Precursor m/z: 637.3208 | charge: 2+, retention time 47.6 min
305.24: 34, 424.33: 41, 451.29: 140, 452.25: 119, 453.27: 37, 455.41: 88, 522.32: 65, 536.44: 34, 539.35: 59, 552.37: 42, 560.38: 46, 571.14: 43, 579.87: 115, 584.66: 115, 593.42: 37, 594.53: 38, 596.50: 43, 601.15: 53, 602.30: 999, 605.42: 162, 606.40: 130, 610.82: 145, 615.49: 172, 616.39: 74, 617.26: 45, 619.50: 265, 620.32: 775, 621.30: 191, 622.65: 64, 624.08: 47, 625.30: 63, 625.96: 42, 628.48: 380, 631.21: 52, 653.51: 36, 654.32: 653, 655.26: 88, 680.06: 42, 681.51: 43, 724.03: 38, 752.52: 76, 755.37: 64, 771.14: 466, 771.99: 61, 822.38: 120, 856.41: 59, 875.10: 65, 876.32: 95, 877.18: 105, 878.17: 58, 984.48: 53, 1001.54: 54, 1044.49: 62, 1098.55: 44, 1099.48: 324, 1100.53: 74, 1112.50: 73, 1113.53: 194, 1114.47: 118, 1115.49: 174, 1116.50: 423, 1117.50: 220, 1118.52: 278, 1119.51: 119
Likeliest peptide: (tmtpro)-FSDTTQDR (confident, 99%)
Elemental formula: C47[13C]7H85N13[15N]2O20
Precursor error: -0.0 ppm
Explained intensity: 34%
Bond coverage: 7 of 7
Taxon: Homo sapiens
Order not fixed by the main ion series: none
Assigned peaks:
305.24: 34 "?", 424.33: 41 "a1", 451.29: 140 "?", 452.25: 119 "b1", 453.27: 37 "b1 M+1", 455.41: 88 "?", 522.32: 65 "?", 536.44: 34 "?", 539.35: 59 "b2", 552.37: 42 "?", 560.38: 46 "?", 571.14: 43 "?", 579.87: 115 "?", 584.66: 115 "?", 593.42: 37 "?", 594.53: 38 "?", 596.50: 43 "?", 601.15: 53 "?", 602.30: 999 "?", 605.42: 162 "?", 606.40: 130 "?", 610.82: 145 "?", 615.49: 172 "?", 616.39: 74 "?", 617.26: 45 "?", 619.50: 265 "?", 620.32: 775 "y5", 621.30: 191 "y5 M+1", 622.65: 64 "?", 624.08: 47 "?", 625.30: 63 "?", 625.96: 42 "?", 628.48: 380 "precursor-H2O++", 631.21: 52 "?", 653.51: 36 "?", 654.32: 653 "b3", 655.26: 88 "b3 M+1", 680.06: 42 "?", 681.51: 43 "?", 724.03: 38 "?", 752.52: 76 "?", 755.37: 64 "b4", 771.14: 466 "?", 771.99: 61 "?", 822.38: 120 "y7", 856.41: 59 "b5", 875.10: 65 "?", 876.32: 95 "?", 877.18: 105 "?", 878.17: 58 "?", 984.48: 53 "b6", 1001.54: 54 "?", 1044.49: 62 "?", 1098.55: 44 "?", 1099.48: 324 "b7", 1100.53: 74 "b7 M+1", 1112.50: 73 "?", 1113.53: 194 "?", 1114.47: 118 "?", 1115.49: 174 "?", 1116.50: 423 "?", 1117.50: 220 "?", 1118.52: 278 "?", 1119.51: 119 "?"

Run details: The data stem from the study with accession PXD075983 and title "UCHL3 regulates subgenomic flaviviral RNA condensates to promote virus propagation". The sample was sourced from Homo sapiens. Sample conditions: strain: HEK293; material: streptavidin pulldown of cell lysate; extract: biotinylated proteins (BASU proximity labelling, streptavidin enrichment); mixed conditions: ZIKV sfRNA-BoxB or control RNA motif, Zika virus or mock infection. Enzymatic digestion was performed using trypsin. Instrument = Q Exactive HF; fragmentation = CID. Low-resolution MS/MS; allow 0.5 m/z on fragment masses.